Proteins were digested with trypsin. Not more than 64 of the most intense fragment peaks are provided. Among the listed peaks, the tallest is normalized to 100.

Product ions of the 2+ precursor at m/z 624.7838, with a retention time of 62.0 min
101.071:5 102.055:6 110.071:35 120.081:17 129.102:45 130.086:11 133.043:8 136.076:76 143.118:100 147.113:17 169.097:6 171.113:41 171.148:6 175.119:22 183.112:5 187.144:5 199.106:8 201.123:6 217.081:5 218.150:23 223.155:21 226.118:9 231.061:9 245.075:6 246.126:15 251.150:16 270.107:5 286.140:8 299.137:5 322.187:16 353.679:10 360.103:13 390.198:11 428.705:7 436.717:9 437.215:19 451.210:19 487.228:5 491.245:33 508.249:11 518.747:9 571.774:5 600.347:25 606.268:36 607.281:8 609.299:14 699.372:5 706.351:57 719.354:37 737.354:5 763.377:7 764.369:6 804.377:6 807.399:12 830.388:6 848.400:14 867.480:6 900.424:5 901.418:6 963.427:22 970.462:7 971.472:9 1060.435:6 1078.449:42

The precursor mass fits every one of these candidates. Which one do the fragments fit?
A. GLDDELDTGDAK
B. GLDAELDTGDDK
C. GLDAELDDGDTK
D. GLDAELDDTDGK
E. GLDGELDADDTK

A.

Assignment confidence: confident
Marked peaks: 102.055 = imm E, 129.102 = y1-H2O, 130.086 = y1-NH3, 143.118 = a2, 147.113 = y1, 171.113 = b2, 201.123 = y2-NH3, 218.150 = y2, 286.140 = b3, 360.103 = internal DDE, 390.198 = y4, 491.245 = y5, 606.268 = y6, 719.354 = y7, 830.388 = y8-H2O, 848.400 = y8, 963.427 = y9, 1060.435 = y10-H2O, 1078.449 = y10
Likely interfering peptide: HIKENDYYTPTGEFR, 3+, precursor 623.96. Ions: 175.119 = y1, 251.150 = b2, 322.187 = y2, 508.249 = y4, 609.299 = y5, 706.351 = y6, 737.354 = b6, 807.399 = y7, 900.424 = b7, 970.462 = y8